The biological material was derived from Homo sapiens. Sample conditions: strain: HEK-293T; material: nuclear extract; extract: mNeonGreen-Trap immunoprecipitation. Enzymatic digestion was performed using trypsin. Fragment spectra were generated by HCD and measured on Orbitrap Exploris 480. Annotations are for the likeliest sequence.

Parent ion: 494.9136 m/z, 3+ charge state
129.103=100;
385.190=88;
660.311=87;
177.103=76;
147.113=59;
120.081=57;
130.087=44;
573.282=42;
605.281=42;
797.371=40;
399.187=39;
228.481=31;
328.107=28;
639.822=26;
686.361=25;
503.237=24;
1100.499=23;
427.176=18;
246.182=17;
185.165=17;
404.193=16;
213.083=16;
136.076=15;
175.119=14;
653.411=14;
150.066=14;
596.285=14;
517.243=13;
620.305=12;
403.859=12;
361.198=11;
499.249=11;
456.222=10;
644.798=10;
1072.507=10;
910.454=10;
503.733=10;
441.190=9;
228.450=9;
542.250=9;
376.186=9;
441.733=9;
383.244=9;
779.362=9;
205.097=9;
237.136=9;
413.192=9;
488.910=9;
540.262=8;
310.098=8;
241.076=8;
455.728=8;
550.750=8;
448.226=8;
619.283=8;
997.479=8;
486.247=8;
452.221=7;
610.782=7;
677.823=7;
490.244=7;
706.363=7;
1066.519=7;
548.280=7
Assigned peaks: {"147.113": "y1", "246.182": "y2", "383.244": "y3", "486.247": "y4", "573.282": "y5", "686.361": "y6", "639.822": "y11++", "205.097": "b2", "448.226": "b4", "660.311": "b6", "797.371": "b7", "399.187": "b7++", "910.454": "b8", "455.728": "b8++", "997.479": "b9", "499.249": "b9++", "1100.499": "b10", "550.750": "b10++", "619.283": "b11++", "129.103": "y1-H2O", "130.087": "y1-NH3", "779.362": "b7-H2O", "490.244": "b9-H2O++", "177.103": "a2", "488.910": "parent-H2O+++", "213.083": "int(CH-CO)", "237.136": "int(HV)", "241.076": "int(CH)", "310.098": "int(SCH-H2O)", "328.107": "int(SCH)", "427.176": "int(SCHV)", "441.190": "int(HLSC)", "456.222": "int(SRPD)", "120.081": "imm F"}
Candidate: GFSRPDHLSCHVK
ID confidence: 0.99
Also possible: none close
Modifications: none | Monoisotopic mass: 1481.7198 Da | Mass error: -0.5 ppm | Matched intensity: 65% | Bond coverage: 9 of 12 | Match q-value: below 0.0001 | Protein's organism: Homo sapiens